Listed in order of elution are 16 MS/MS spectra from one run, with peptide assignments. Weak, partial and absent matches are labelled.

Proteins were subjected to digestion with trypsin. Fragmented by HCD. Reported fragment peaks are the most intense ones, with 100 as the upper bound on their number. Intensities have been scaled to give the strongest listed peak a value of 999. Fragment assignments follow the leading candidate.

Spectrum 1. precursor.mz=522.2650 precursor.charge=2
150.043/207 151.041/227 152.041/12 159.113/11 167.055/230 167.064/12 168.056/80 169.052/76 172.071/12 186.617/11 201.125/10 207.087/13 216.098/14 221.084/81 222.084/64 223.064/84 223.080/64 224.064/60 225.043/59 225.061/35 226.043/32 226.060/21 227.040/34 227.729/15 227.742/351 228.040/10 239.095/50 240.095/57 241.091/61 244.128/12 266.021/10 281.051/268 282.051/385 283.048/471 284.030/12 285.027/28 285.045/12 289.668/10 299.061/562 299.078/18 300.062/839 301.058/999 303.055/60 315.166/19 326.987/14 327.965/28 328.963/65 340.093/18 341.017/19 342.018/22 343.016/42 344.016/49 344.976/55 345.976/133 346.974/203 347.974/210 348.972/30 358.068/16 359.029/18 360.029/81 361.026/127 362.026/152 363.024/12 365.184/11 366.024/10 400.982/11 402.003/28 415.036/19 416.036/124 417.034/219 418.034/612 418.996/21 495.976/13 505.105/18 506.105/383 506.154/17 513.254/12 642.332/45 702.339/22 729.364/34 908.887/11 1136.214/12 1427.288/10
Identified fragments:
642.332: y_6
729.364: y_7
315.166: b_4
513.254: precursor-H2O 2+
244.128: b_3
159.113: a_2
365.184: y_7 2+
Assignment: VSGASPGGQQR 90%
Precursor mass error: -0.1 ppm

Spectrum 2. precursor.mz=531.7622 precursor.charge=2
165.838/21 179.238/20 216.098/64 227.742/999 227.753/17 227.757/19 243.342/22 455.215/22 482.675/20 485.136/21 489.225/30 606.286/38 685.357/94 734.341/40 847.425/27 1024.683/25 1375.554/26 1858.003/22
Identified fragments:
216.098: b_2
734.341: y_7
606.286: y_6
847.425: y_8
Assignment: SQLQGSESAR 90%
Precursor mass error: -0.3 ppm

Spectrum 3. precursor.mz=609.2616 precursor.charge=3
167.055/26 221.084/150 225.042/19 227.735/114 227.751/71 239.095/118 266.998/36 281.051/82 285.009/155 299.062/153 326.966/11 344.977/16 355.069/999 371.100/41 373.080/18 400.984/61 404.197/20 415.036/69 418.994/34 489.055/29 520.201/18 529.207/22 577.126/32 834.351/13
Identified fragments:
834.351: y_19 2+
Assignment: SAGDASHEGGGGGAEDAAGPR 60%

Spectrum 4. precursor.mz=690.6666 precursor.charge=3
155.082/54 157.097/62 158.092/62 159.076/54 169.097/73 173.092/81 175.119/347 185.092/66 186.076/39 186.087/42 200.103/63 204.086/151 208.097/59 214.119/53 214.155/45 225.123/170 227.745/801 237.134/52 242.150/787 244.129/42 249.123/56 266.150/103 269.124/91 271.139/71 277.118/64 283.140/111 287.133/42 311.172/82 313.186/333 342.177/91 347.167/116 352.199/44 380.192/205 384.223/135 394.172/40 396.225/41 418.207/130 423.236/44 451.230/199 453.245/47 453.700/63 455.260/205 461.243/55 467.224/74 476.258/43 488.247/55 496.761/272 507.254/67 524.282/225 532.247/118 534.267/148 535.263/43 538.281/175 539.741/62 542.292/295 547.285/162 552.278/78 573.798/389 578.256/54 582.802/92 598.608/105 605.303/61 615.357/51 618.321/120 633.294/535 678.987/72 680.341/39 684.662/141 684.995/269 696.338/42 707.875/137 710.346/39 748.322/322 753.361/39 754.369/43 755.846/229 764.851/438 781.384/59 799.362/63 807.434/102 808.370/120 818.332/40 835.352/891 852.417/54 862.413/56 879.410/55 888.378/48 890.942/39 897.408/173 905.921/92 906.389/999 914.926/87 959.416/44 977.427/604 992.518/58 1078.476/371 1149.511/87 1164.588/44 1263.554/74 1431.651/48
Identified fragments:
906.389: y_9
835.352: y_8
242.150: b_2
977.427: y_10
633.294: y_6
764.851: y_16 2+
1078.476: y_11
175.119: y_1
313.186: b_3
748.322: y_7
542.292: b_6
684.995: precursor-NH3 3+
755.846: y_16-H2O 2+
524.282: b_6-H2O
380.192: int PPAN
455.260: b_5
451.230: int PPANA
225.123: b_2-NH3
684.662: precursor-H2O 3+
384.223: b_4
418.207: y_4
808.370: y_17 2+
532.247: y_5
347.167: y_3
283.140: int PAN
266.150: int PPA
807.434: b_9
905.921: y_20-H2O 2+
342.177: int QAAA
269.124: int NAT-H2O
1149.511: y_12
914.926: y_20 2+
173.092: int AT
552.278: int PPANAT
1263.554: y_13
169.097: int PA
271.139: int QAA
185.092: int SP
799.362: y_17-H2O 2+
200.103: int QA
453.700: y_9 2+
157.097: int SP-CO
158.092: y_1-NH3
539.741: y_11 2+
992.518: b_11
879.410: y_19 2+
155.082: int AT-H2O
159.076: int AS
214.119: int AAA
888.378: y_9-H2O
1431.651: y_15
214.155: a_2
959.416: y_10-H2O
244.129: int ATA
287.133: int NAT
186.087: int AN
818.332: y_8-NH3
Assignment: IQAAASPPANATAASDTNAGDR 99%
Precursor mass error: +0.3 ppm

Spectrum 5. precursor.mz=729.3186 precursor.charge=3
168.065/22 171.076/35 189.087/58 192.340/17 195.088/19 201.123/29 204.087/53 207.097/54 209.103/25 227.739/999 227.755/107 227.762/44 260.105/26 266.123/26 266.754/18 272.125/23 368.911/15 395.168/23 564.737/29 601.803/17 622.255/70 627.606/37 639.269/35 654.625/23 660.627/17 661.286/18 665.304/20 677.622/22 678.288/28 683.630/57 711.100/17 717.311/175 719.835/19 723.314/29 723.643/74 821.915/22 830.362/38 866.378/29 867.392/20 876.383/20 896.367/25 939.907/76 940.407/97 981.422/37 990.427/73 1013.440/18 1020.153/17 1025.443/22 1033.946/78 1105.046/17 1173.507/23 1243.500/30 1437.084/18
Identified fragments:
940.407: b_17 2+ isotope
1033.946: b_19 2+
939.907: b_17 2+
723.643: precursor-NH3 3+
990.427: b_18 2+
622.255: b_11 2+
189.087: y_2-H2O
207.097: y_2
830.362: y_8
981.422: b_18-H2O 2+
639.269: b_5
1243.500: b_11
723.314: precursor-H2O 3+
564.737: b_10 2+
260.105: b_2
266.123: int GHA
896.367: b_8-H2O
1173.507: y_11
395.168: int EGHA
1025.443: b_19-NH3 2+
1013.440: b_9
Assignment: VC(cam)NQHSSTVDDIEGHAQTST 90%
Precursor mass error: -0.1 ppm

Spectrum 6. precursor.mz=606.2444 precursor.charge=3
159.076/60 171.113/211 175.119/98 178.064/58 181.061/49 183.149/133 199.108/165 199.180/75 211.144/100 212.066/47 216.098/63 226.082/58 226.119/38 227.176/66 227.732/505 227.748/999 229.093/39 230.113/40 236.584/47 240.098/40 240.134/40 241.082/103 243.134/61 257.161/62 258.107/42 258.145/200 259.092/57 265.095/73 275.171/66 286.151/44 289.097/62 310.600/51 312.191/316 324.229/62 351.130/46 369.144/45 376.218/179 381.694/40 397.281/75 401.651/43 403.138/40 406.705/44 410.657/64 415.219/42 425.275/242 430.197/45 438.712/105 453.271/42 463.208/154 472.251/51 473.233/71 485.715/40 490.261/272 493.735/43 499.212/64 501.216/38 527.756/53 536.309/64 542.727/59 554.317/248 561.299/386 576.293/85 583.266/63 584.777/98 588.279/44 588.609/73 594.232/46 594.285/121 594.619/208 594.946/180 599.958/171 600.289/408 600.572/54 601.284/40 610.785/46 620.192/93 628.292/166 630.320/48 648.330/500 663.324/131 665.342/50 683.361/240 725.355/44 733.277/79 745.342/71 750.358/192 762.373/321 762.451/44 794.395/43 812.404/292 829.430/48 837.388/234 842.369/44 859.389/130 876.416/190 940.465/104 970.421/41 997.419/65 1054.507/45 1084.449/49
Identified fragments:
837.388: y_7
750.358: y_6
463.208: y_3
663.324: y_5
175.119: y_1
620.192: b_5
576.293: y_4
733.277: b_6
997.419: y_8
499.212: y_8 2+
289.097: b_2
542.727: y_9 2+
600.572: precursor-NH3 3+
1084.449: y_9
286.151: y_2-NH3
403.138: b_3
Assignment: C(cam)QNC(cam)GLSC(cam)SSSLC(cam)QR 90%
Precursor mass error: -0.4 ppm
Probable second peptide in the scan: TPIIEEEQNNSANTQK (3+), giving b_2 199.108, y_2 275.171, b_3 312.191, y_3 376.218, b_4 425.275, y_4 490.261, b_5 554.317, y_5 561.299, y_6 648.330, b_6 683.361, y_7 762.373, b_7 812.404, y_8 876.416, b_8 940.465, b_9 1054.507

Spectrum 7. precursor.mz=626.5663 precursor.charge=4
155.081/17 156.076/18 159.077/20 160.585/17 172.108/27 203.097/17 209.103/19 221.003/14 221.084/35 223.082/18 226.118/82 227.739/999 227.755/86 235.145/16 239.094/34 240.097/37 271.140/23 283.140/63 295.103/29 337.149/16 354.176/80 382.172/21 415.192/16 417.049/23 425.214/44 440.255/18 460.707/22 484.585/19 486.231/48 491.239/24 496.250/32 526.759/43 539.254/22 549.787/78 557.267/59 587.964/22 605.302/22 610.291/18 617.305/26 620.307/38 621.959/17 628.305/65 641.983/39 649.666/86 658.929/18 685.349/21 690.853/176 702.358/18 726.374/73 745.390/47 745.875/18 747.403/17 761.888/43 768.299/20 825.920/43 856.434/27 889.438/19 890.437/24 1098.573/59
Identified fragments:
690.853: y_13 2+
649.666: y_19 3+
226.118: int APG
354.176: int PQQ
549.787: y_10 2+
726.374: y_14 2+
628.305: b_7
283.140: int PGQ
1098.573: y_10
557.267: b_6
486.231: b_5
745.390: y_7
425.214: int APQQ
825.920: y_16 2+
761.888: y_15 2+
496.250: int PQQAA
856.434: y_8-NH3
271.140: int QAA
605.302: y_11-NH3 2+
539.254: b_6-H2O
159.077: b_2
484.585: y_14 3+
610.291: b_7-H2O
415.192: b_4
Assignment: ASQQAAAPQQAAPGQPQQGSFVAHK 90%
Precursor mass error: -0.1 ppm

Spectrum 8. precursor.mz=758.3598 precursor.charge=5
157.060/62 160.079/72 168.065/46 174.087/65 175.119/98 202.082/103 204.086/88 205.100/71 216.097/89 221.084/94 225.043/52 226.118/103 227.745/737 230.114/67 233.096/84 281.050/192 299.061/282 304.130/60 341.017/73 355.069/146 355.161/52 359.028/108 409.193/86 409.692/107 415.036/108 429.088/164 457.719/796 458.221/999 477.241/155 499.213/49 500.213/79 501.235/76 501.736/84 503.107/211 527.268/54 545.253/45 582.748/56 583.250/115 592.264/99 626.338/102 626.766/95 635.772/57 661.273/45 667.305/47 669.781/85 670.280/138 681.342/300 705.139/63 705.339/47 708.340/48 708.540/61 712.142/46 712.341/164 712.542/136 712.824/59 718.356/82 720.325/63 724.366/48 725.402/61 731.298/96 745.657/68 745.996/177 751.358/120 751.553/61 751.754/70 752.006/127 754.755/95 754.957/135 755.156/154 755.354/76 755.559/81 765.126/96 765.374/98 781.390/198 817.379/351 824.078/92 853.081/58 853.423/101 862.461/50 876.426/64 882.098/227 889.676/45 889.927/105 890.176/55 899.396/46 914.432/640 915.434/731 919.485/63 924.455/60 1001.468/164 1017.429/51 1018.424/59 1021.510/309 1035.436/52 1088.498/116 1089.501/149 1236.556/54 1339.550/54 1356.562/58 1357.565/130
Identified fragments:
1021.510: y_19 2+
681.342: y_19 3+
882.098: y_25 3+
781.390: y_22 3+
755.156: precursor-NH3 5+ isotope
754.957: precursor-NH3 5+
626.338: y_5
853.423: y_24 3+ isotope
175.119: y_1
731.298: b_7
754.755: precursor-H2O 5+
824.078: y_23 3+
233.096: b_2
718.356: y_13 2+
755.559: precursor-NH3 5+ 3rd isotope
755.354: precursor-NH3 5+ 2nd isotope
205.100: a_2
919.485: y_8
725.402: y_6
853.081: y_24 3+
527.268: y_4
355.161: int PQE
862.461: y_7
499.213: int PQEGS
899.396: b_9
Assignment: MTPQEGSPASSASSQATQPVSSHVETASQGHVVSHQR 90%
Precursor mass error: +0.3 ppm
Probable second peptide in the scan: NSGSNNSSVTSFSSPPQDSSQR (3+), giving b_2 202.082, y_4 477.241, y_5 592.264, y_6 720.325, y_7 817.379, y_8 914.432, y_9 1001.468, b_11 1035.436, y_10 1088.498, b_14 1356.562

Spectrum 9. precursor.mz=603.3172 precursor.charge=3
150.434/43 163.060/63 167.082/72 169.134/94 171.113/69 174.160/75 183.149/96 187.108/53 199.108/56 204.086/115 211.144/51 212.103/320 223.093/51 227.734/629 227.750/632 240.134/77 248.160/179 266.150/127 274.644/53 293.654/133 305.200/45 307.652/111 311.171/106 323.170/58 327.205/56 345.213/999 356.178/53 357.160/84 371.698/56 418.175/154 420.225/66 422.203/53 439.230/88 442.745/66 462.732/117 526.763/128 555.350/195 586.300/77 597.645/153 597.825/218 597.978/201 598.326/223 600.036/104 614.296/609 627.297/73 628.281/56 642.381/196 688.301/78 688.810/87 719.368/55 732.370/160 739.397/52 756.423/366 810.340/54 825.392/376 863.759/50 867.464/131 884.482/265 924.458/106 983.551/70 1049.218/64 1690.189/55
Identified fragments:
345.213: y_3
614.296: b_5
825.392: b_7
756.423: y_7
212.103: int PN
884.482: y_8
598.326: y_11 2+ isotope
597.825: y_11 2+
597.978: precursor-NH3 3+ isotope
642.381: y_6
555.350: y_5
248.160: y_2
732.370: b_13 2+
418.175: b_3
597.645: precursor-NH3 3+
526.763: b_9 2+
462.732: b_8 2+
307.652: b_5 2+
924.458: b_8
311.171: int VPN
183.149: int PI-CO
439.230: int PNVQ
357.160: int C(cam)PV
586.300: a_5
240.134: b_2-H2O
627.297: b_11 2+
983.551: y_9
171.113: int PT-CO
442.745: y_8 2+
199.108: int PT
327.205: y_3-H2O
356.178: b_6 2+
739.397: y_7-NH3
211.144: int PI
Assignment: KEC(cam)PVPNVQNSPIPTK 99%
Precursor mass error: -0.0 ppm

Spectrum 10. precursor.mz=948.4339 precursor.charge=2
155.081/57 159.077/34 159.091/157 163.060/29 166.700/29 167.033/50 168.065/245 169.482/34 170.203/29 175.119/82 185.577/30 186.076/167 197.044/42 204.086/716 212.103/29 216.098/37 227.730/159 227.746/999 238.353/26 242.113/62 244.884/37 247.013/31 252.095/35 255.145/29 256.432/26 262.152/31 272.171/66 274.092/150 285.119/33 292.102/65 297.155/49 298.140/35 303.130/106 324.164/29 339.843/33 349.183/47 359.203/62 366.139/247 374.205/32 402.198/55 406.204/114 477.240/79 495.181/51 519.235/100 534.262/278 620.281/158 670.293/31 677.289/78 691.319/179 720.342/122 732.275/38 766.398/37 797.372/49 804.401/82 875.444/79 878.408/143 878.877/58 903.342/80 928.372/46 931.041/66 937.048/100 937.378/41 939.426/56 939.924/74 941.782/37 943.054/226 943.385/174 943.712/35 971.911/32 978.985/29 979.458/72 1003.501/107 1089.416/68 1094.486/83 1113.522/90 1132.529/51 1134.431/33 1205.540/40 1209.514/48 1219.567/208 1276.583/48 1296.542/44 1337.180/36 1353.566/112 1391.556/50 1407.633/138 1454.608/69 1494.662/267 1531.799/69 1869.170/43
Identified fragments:
1494.662: y_14
1219.567: y_11
691.319: y_6
620.281: y_5
1407.633: y_13
1003.501: y_9
303.130: b_3
519.235: y_4
804.401: y_7
175.119: y_1
875.444: y_8
677.289: b_7
939.924: precursor-NH3 2+
272.171: y_2
359.203: y_3
939.426: precursor-H2O 2+
402.198: b_4
1132.529: y_10
797.372: y_15 2+
1276.583: b_13
1205.540: b_12
285.119: b_3-H2O
374.205: a_4
255.145: y_2-NH3
Assignment: SSQVSGMSEQALATC(cam)SPR 99%
Precursor mass error: +1.0 ppm

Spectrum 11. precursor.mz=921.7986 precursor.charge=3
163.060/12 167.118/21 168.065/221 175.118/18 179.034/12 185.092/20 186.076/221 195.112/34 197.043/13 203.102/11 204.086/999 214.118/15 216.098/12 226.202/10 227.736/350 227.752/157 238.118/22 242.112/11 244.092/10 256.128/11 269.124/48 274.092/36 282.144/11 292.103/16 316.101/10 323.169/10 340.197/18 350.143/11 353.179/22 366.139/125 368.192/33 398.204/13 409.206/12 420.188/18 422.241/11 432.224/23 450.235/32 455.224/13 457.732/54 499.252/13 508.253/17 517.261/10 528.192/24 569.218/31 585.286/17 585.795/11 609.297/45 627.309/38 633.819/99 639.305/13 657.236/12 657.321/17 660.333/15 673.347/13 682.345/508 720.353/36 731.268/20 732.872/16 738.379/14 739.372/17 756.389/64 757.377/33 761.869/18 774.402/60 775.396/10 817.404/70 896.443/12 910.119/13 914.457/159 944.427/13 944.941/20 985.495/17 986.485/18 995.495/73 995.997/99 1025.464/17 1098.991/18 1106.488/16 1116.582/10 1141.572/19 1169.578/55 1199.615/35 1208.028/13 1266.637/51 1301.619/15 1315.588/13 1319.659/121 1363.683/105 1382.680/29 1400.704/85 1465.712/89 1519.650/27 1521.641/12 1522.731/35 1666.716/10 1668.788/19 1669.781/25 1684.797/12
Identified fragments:
682.345: y_15 2+
914.457: y_10
1363.683: y_15
633.819: y_14 2+
995.997: y_22 2+ isotope
1400.704: b_15
995.495: y_22 2+
817.404: y_9
756.389: b_8-H2O
774.402: b_8
1169.578: y_13
457.732: y_10 2+
1266.637: y_14
269.124: int PGN
720.353: y_8
368.192: int VPGN
757.377: b_8-NH3
450.235: int PPPSA
1382.680: b_15-H2O
353.179: int PPSA
238.118: int PSA-H2O
185.092: b_2-H2O
986.485: y_22-H2O 2+
657.321: b_7-H2O
985.495: y_11
732.872: y_16 2+
398.204: b_4-H2O
673.347: y_15-H2O 2+
455.224: int PGNVS
499.252: b_5-H2O
896.443: y_10-H2O
409.206: y_9 2+
242.112: int PSG
282.144: int PPS
256.128: int PSA
203.102: b_2
517.261: b_5
Assignment: TTVNTTGVPGNVSATPPPSAPPPSGSGTSK 90%
Precursor mass error: +0.6 ppm

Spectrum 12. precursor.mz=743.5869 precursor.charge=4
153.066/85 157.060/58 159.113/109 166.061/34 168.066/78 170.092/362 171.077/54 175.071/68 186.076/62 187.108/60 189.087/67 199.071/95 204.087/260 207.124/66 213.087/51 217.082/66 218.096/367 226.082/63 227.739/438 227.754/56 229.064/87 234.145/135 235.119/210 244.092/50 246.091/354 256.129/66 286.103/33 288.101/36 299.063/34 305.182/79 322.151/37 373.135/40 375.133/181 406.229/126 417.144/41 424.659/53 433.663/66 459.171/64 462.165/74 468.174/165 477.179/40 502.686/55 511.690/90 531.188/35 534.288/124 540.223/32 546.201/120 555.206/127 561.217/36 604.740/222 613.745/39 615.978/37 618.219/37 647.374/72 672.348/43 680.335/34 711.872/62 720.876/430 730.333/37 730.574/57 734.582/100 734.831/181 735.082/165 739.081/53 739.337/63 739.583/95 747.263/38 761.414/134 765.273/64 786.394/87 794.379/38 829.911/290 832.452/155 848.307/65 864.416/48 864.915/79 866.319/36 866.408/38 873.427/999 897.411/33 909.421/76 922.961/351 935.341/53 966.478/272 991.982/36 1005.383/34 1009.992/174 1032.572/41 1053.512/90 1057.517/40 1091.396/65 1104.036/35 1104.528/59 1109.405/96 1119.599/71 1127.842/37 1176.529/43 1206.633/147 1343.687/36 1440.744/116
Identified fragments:
873.427: y_17 2+
720.876: y_14 2+
218.096: a_2
246.091: b_2
922.961: y_18 2+
829.911: y_16 2+
966.478: y_19 2+
235.119: int PH
375.133: b_3
1009.992: y_20 2+
832.452: y_8
1206.633: y_12
234.145: y_2
761.414: y_7
406.229: y_4
534.288: y_5
1440.744: y_14
159.113: int SV-CO
1109.405: b_11-H2O
739.583: precursor-NH3 4+ isotope
199.071: int ES-H2O
1053.512: y_21 2+
786.394: y_15 2+
229.064: b_2-NH3
305.182: y_3
864.915: y_17-NH3 2+
909.421: y_27 3+
462.165: b_4
647.374: y_6
1119.599: y_11
175.071: int SS
189.087: int TS
207.124: int PH-CO
217.082: int ES
848.307: b_8-H2O
765.273: b_7
739.337: precursor-NH3 4+
711.872: y_14-H2O 2+
187.108: int SV
1104.528: y_22 2+ isotope
157.060: int SS-H2O
171.077: int TS-H2O
739.081: precursor-H2O 4+
935.341: b_9-H2O
864.416: y_17-H2O 2+
672.348: y_13 2+
1032.572: y_10
747.263: b_7-H2O
866.408: y_26 3+
618.219: b_6-H2O
322.151: int PHS
866.319: b_8
1343.687: y_13
531.188: b_5-H2O
1104.036: y_22 2+
1005.383: b_20-NH3 2+
Assignment: NMESSSETSSSVSSMPHSSSIANLQTASK 99%
Precursor mass error: +0.1 ppm

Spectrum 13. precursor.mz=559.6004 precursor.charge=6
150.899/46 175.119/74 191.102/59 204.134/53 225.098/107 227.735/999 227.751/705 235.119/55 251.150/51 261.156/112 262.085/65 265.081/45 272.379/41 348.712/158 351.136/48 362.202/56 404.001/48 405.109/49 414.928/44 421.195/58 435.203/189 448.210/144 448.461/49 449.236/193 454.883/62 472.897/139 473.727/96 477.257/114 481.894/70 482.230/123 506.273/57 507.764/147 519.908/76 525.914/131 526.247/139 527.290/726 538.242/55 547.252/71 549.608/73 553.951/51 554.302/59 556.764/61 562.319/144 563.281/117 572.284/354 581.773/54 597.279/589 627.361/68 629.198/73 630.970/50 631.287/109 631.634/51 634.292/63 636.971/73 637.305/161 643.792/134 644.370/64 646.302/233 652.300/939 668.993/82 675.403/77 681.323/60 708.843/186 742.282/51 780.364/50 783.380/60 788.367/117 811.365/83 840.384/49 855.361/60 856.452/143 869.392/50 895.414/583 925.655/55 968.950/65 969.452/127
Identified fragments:
652.300: y_12 2+
597.279: b_17 3+
895.414: b_17 2+
572.284: y_11 2+
646.302: b_18 3+
449.236: y_5
435.203: y_12 3+
708.843: y_13 2+
507.764: y_10 2+
562.319: y_6
472.897: y_13 3+
526.247: b_15 3+ isotope
643.792: y_12-NH3 2+
525.914: b_15 3+
969.452: b_18 2+ isotope
563.281: y_11-H2O 2+
788.367: b_15 2+
261.156: y_3
631.287: b_12 2+
225.098: int SH
675.403: y_7
968.950: b_18 2+
556.764: precursor-NH3 6+
421.195: b_12 3+
506.273: b_5
362.202: y_4
204.134: y_2
251.150: int HI
405.109: int C(cam)ED
Assignment: APSHIYSGHSSHVTNVDFLC(cam)EDSHLISTGGK 90%
Precursor mass error: +0.3 ppm

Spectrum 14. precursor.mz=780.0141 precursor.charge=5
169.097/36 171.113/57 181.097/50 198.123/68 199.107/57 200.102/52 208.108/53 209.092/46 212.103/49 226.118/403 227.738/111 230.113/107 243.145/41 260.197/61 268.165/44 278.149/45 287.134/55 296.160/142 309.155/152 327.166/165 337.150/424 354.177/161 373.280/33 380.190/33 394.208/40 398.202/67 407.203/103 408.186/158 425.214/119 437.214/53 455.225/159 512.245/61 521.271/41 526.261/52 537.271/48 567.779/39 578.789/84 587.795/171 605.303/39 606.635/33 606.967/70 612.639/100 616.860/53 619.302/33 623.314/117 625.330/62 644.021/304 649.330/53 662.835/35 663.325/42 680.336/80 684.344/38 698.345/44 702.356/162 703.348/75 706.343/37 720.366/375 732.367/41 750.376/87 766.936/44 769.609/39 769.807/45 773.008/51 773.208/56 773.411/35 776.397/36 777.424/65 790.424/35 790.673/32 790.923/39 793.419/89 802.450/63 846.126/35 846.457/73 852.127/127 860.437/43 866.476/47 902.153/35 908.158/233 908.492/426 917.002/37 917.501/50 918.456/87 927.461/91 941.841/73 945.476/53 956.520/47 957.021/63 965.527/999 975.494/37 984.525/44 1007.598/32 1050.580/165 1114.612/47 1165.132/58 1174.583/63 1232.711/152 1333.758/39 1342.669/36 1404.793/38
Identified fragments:
965.527: y_17 2+
908.492: y_16-NH3 2+
337.150: b_3-NH3
226.118: b_2
720.366: b_7
644.021: y_17 3+
908.158: y_25 3+
1050.580: y_19 2+
327.166: int TPQ
702.356: b_7-H2O
354.177: b_3
455.225: int TPQQ
408.186: b_4-NH3
1232.711: y_10
309.155: int TPQ-H2O
296.160: int PPT
852.127: y_23 3+
425.214: b_4
623.314: int PQQTPA
230.113: int QT
407.203: b_4-H2O
927.461: b_9-H2O
941.841: y_26 3+
198.123: a_2
398.202: int QTPA
1174.583: b_11
802.450: y_14 2+
957.021: y_17-NH3 2+
625.330: int PQTQGL
260.197: y_2
512.245: int PQTQG
1165.132: y_21 2+
199.107: int PT
171.113: int GL
287.134: int TQG
649.330: int PPTPQQ
208.108: b_2-H2O
945.476: b_9
616.860: y_10 2+
200.102: int QA
526.261: int PTQAQ
917.501: y_16 2+ isotope
181.097: int PT-H2O
212.103: int QT-H2O
1114.612: y_20 2+
866.476: y_15 2+
956.520: y_17-H2O 2+
209.092: b_2-NH3
278.149: int PPT-H2O
984.525: y_27 3+
268.165: int GLP
766.936: y_13 2+
521.271: int PPTPQ
394.208: int PQAP
1333.758: y_11
1404.793: y_12
917.002: y_16 2+
169.097: int AP
1342.669: b_13
373.280: y_3
1007.598: y_8
Assignment: QPQAPPTPQQTPAPQTQGLPTQAQATPQHQQQLLLK 99%
Precursor mass error: +0.0 ppm

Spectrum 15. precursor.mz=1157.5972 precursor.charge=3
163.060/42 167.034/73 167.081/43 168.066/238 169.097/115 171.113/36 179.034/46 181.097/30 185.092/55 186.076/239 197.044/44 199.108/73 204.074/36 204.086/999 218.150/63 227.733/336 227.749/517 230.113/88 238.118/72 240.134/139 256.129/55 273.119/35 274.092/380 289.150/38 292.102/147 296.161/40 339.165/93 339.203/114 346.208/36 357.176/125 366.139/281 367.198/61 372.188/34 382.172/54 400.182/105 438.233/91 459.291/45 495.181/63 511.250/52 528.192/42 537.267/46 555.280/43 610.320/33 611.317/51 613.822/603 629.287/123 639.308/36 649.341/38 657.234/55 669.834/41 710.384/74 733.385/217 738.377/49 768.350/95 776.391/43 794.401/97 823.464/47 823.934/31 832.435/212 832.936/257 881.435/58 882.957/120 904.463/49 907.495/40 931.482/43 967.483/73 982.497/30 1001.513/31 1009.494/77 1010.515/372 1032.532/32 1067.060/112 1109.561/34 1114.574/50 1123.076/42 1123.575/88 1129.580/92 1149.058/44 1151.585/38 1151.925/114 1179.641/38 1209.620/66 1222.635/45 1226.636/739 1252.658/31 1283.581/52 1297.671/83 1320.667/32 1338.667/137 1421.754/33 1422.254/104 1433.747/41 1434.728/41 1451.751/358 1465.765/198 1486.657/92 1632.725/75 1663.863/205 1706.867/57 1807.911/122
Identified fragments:
1226.636: y_11
613.822: y_11 2+
1010.515: y_20 2+
1451.751: b_14
832.936: y_16 2+ isotope
733.385: y_14 2+
832.435: y_16 2+
1663.863: y_16
1465.765: y_14
240.134: int PAA
1338.667: b_13
357.176: int PSAT
629.287: b_6
1807.911: b_18
882.957: y_17 2+
169.097: int PA
339.203: int QPL
1151.925: precursor-NH3 3+
1067.060: y_21 2+
400.182: int QPSS
1422.254: y_28 2+ isotope
1129.580: y_10
438.233: int PTPAA
230.113: b_2
1297.671: y_12
199.108: int TP
967.483: b_9
238.118: int PSA-H2O
1209.620: y_11-NH3
218.150: y_2
367.198: int PTPA
1706.867: b_17
256.129: int PSA
185.092: int PS
511.250: int PPTSQ
611.317: int PLQSGQ
459.291: y_4
931.482: y_8
167.081: int PS-H2O
555.280: int PSATPT
1434.728: b_14-NH3
1433.747: b_14-H2O
296.161: int PTP
649.341: y_12 2+
1151.585: precursor-H2O 3+
171.113: int TP-CO
639.308: int PPTSQQ
346.208: y_3
273.119: int QSG
372.188: int SGQV
1421.754: y_28 2+
610.320: int PSSQPL
1320.667: b_13-H2O
1032.532: y_9
1001.513: y_20-H2O 2+
1252.658: y_25 2+
181.097: int TP-H2O
Assignment: TQPSSQPLQSGQVLPSATPTPAAPPTSQQELQAK 90%
Precursor mass error: +0.3 ppm

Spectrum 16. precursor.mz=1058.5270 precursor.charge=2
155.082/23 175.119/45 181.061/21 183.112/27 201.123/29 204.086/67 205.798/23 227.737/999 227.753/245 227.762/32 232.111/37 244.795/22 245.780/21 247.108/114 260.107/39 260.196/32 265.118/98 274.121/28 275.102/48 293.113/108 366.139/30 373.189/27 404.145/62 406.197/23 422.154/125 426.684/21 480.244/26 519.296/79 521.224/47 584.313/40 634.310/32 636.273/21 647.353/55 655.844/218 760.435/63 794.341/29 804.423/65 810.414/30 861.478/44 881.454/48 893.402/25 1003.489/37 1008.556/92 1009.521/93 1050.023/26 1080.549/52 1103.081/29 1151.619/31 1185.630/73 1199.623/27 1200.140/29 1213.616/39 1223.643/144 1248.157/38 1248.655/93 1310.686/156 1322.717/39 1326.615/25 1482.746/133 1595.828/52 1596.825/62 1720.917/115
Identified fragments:
1223.643: y_10
1482.746: y_12
422.154: b_3
293.113: b_2
265.118: a_2
1008.556: y_8
519.296: y_4
760.435: y_6
404.145: b_3-H2O
1596.825: y_13 isotope
647.353: y_5
1595.828: y_13
275.102: b_2-H2O
521.224: b_4
861.478: y_7
1322.717: y_11
634.310: b_5
260.196: y_2
794.341: b_6
373.189: int VLC(cam)
1050.023: precursor-NH3 2+
893.402: b_7
Assignment: EYEVLC(cam)VSQFTLQC(cam)VLK 99%
Precursor mass error: +0.7 ppm
Probable second peptide in the scan: ESTFGYVHGVSGPVVTAC(cam)DMAGAAMYELVR (3+), giving y_1 175.119, y_6 810.414, y_7 881.454, y_10 1080.549, y_12 1326.615